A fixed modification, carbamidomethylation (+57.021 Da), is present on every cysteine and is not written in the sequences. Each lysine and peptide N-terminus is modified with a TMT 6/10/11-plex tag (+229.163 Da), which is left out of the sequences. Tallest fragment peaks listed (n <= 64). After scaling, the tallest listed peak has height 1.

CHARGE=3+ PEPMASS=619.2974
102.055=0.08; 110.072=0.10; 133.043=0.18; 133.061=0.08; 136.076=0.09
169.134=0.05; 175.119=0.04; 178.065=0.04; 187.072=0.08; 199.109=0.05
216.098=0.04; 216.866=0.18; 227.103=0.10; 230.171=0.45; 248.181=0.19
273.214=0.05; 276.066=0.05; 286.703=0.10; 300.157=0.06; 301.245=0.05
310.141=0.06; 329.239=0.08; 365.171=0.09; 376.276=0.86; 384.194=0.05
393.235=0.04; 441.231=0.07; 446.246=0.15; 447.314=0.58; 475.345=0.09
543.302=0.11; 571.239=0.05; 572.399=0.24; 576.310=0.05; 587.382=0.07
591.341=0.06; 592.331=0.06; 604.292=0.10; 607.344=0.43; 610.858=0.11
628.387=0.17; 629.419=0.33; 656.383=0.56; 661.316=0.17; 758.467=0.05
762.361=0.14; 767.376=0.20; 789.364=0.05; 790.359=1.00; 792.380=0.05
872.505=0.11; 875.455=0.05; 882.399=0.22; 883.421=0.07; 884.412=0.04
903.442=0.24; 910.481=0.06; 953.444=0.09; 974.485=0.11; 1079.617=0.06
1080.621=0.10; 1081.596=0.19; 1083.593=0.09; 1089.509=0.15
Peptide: D(-18.01)NYGELADCCAK (confidence 0.90)
Monoisotopic mass: 1854.8646 Da
Matched intensity: 56%
Cleavages seen: 10 of 11
Protein: Albumin (Alb, P02770)
Location: 106-117
Precursor neutral mass: 1854.870 Da
Peaks accounted for:
102.055=0.08 imm E; 110.072=0.10 unknown; 133.043=0.18 imm C(cam); 133.061=0.08 unknown; 136.076=0.09 imm Y
169.134=0.05 unknown; 175.119=0.04 unknown; 178.065=0.04 unknown; 187.072=0.08 int(GE); 199.109=0.05 unknown
216.098=0.04 unknown; 216.866=0.18 unknown; 227.103=0.10 unknown; 230.171=0.45 whole tag; 248.181=0.19 unknown
273.214=0.05 unknown; 276.066=0.05 int(DC); 286.703=0.10 unknown; 300.157=0.06 int(GEL); 301.245=0.05 unknown
310.141=0.06 unknown; 329.239=0.08 unknown; 365.171=0.09 unknown; 376.276=0.86 y1; 384.194=0.05 y4²⁺
393.235=0.04 unknown; 441.231=0.07 b2; 446.246=0.15 unknown; 447.314=0.58 y2; 475.345=0.09 unknown
543.302=0.11 unknown; 571.239=0.05 unknown; 572.399=0.24 unknown; 576.310=0.05 unknown; 587.382=0.07 unknown
591.341=0.06 unknown; 592.331=0.06 unknown; 604.292=0.10 b3; 607.344=0.43 y3; 610.858=0.11 unknown
628.387=0.17 unknown; 629.419=0.33 unknown; 656.383=0.56 unknown; 661.316=0.17 b4; 758.467=0.05 unknown
762.361=0.14 a5; 767.376=0.20 y4; 789.364=0.05 unknown; 790.359=1.00 b5; 792.380=0.05 unknown
872.505=0.11 unknown; 875.455=0.05 unknown; 882.399=0.22 y5; 883.421=0.07 unknown; 884.412=0.04 unknown
903.442=0.24 b6; 910.481=0.06 unknown; 953.444=0.09 y6; 974.485=0.11 b7; 1079.617=0.06 unknown
1080.621=0.10 unknown; 1081.596=0.19 unknown; 1083.593=0.09 unknown; 1089.509=0.15 b8

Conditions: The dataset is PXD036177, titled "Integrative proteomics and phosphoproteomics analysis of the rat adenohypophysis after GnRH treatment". This sample is of Rattus norvegicus origin. Sample conditions: material: adenohypophysis; multiplexed conditions: negative control and GnRH (gonadorelin) treated. Enzymatic digestion was performed using trypsin. The instrument was Q Exactive HF, and the fragmentation method was HCD.